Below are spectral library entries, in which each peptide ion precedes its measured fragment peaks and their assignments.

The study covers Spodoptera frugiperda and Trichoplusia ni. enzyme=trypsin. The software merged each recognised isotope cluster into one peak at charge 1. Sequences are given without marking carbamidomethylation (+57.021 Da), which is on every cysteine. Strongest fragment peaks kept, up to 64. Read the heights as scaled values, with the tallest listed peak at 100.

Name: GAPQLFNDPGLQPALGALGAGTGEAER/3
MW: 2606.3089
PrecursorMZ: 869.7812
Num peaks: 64
110.072 21
115.087 11
120.081 10 Imm-F
141.102 14
147.113 8
155.081 11
166.061 47
169.097 27
175.119 33 y1
183.076 8
200.103 25
201.087 11
226.118 39 b3
227.103 9
229.118 8
242.150 14 int ALG
244.128 8
251.150 12
268.165 14 int PGL
279.146 30
282.181 11 int PAL
296.160 82
299.171 9 int GLQ
314.171 17
339.202 23 int PQL
361.118 9
375.199 13 y3
380.193 8
395.229 9
396.224 25 int PGLQ
408.188 45
410.241 11 int APQL
414.273 25
467.261 17 b5
521.273 20
561.261 16 y5
592.308 13 y13-H2O++
614.330 11 b6
662.311 8 y6
715.341 27 int PQLFND
719.331 43 y7
772.362 9 y8-H2O
790.368 22 y8
847.390 100 y9
866.475 13
937.511 19
960.475 28 y10
1024.501 13
1031.512 12 y11
1069.666 11
1074.571 25
1088.533 49 y12
1099.461 8
1110.556 16 b11
1201.620 14 y13
1203.610 24
1238.616 24 b12
1260.632 21
1265.645 9
1302.681 16
1323.615 12
1325.634 8
1369.706 27 y15
1430.738 10
Chance of being right: 90%